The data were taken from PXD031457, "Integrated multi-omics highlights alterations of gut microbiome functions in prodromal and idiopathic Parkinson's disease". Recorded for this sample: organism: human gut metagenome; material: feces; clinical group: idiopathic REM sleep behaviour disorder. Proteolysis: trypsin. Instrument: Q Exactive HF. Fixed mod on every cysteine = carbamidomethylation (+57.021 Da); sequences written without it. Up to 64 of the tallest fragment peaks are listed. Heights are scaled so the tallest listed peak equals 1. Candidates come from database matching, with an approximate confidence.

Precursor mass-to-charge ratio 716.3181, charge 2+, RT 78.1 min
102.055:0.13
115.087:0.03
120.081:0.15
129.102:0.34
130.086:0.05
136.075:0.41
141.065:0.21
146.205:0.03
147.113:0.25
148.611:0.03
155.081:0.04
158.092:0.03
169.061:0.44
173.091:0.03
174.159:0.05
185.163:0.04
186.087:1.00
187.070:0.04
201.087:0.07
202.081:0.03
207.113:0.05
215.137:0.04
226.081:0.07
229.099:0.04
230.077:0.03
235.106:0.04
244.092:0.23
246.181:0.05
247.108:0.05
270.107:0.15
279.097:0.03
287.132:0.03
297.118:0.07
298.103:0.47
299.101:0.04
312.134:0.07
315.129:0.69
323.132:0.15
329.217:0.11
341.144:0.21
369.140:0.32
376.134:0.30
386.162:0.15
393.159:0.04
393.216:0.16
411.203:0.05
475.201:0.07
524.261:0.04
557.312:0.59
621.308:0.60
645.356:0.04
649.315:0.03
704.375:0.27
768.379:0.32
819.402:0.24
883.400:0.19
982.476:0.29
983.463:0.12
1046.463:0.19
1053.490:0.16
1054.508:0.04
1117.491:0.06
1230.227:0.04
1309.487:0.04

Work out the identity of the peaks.
* 147.113 = y1 +K
* 246.181 = y2 +V
* 393.216 = y3 +M[+15.9949]
* 524.261 = y4 +M
* 621.308 = y5 +P
* 768.379 = y6 +F
* 883.400 = y7 +D
* 1046.463 = y8 +Y
* 1117.491 = y9 +A
* 186.087 = b2 +AN
* 315.129 = b3 +E
* 386.162 = b4 +A
* 129.102 = y1-18
* 130.086 = y1-17
* 329.217 = y3-64
* 557.312 = y5-64
* 704.375 = y6-64
* 819.402 = y7-64
* 169.061 = b2-17
* 297.118 = b3-18
* 298.103 = b3-17
* 369.140 = b4-17
* 158.092 = a2
* 287.132 = a3
* 173.091 = int(EA-28)
* 201.087 = int(EA)
* 207.113 = int(AY-28)
* 226.081 = int(NE-18)
* 229.099 = int(PM)
* 235.106 = int(AY)
* 244.092 = int(NE)
* 279.097 = int(YD)
* 376.134 = int(PMM[+15.9949])
* 475.201 = int(PMM[+15.9949]V)
* 102.055 = immonium E
* 120.081 = immonium F
* 136.075 = immonium Y

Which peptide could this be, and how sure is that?
#1 ANEAYDFPMM[+15.9949]VK, high
#2 ANEAYDFPM[+15.9949]MVK, very low